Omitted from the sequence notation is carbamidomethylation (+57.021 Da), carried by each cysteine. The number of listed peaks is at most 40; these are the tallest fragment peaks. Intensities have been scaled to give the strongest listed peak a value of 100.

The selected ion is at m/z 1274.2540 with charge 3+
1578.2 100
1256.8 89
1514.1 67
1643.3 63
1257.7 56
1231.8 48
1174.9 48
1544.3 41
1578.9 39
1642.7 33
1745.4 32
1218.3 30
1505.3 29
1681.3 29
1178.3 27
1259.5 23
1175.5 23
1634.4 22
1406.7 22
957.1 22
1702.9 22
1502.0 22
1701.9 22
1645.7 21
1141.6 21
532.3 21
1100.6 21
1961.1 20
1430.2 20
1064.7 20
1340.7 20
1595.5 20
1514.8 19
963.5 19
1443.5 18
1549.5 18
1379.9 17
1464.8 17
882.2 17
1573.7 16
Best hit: IGETHEGASQMDWMEQEQERGITITSAATTAQWK
Estimated confidence: fairly high, 90%
Lower-ranked matches: none
Mods: none
Molecular formula: C161H250N46O58S2
Share of listed intensity explained: 53%
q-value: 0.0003
Observed mass: 3819.740 Da
Fragment matches:
1578.2 100 "y28++"
1256.8 89 "b12"
1514.1 67 "y26++"
1643.3 63 "none"
1257.7 56 "b12 isotope"
1231.8 48 "none"
1174.9 48 "y31+++"
1544.3 41 "b28++"
1578.9 39 "none"
1642.7 33 "y29++"
1745.4 32 "none"
1218.3 30 "none"
1505.3 29 "none"
1681.3 29 "none"
1178.3 27 "b20-H2O++"
1259.5 23 "none"
1175.5 23 "none"
1634.4 22 "none"
1406.7 22 "none"
957.1 22 "none"
1702.9 22 "none"
1502.0 22 "none"
1701.9 22 "y30-H2O++"
1645.7 21 "b30++"
1141.6 21 "b11"
532.3 21 "y4"
1100.6 21 "none"
1961.1 20 "none"
1430.2 20 "none"
1064.7 20 "y10"
1340.7 20 "y23++"
1595.5 20 "none"
1514.8 19 "none"
963.5 19 "y9"
1443.5 18 "none"
1549.5 18 "y27++"
1379.9 17 "none"
1464.8 17 "none"
882.2 17 "b23+++ or b9"
1573.7 16 "b14"

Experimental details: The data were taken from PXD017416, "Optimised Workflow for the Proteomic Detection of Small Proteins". The sample is from Bacillus subtilis subsp. subtilis str. 168. Recorded for this sample: strain: 168 trp+; material: cells; extract: Lys-C digest; method: LTQ Orbitrap Elite, CID. Acquired with CID fragmentation. Fragment m/z values are accurate only to about 0.5.